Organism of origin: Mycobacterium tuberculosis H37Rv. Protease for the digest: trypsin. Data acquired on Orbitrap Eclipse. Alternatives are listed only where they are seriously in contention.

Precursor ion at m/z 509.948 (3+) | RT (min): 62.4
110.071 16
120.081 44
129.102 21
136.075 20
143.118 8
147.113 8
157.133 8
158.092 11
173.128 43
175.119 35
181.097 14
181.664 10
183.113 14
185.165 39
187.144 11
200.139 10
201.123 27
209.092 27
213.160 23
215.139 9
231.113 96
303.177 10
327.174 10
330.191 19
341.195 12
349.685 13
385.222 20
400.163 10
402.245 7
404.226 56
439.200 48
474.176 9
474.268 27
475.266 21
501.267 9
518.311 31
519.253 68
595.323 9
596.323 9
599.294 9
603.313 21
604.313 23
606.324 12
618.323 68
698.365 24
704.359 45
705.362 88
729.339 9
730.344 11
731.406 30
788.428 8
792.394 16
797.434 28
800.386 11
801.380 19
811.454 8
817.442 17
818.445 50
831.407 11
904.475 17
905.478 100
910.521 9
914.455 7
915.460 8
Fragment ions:
175.119	y(1)
303.177	y(3)
404.226	y(4)
519.253	y(5)
618.323	y(6)
731.406	y(7)
596.323	y(11)^2+
200.139	b(2)
599.294	b(5)
698.365	b(6)
349.685	b(6)^2+
797.434	b(7)
910.521	b(8)
158.092	y(1)-17
183.113	b(2)-17
400.163	internal-HFD
110.071	immonium H
120.081	immonium F
Best match: AKHFDVVIVDTAGR, probability 0.99
Modifications: none
Share of listed intensity explained: 30%
Backbone bonds with an ion: 10 of 13
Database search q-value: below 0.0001
From protein: Signal recognition particle protein (ffh, P9WGD7)
Taxon: Mycobacterium tuberculosis
Order not shown by the fragments: A1-K2, F4-D5, A12-G13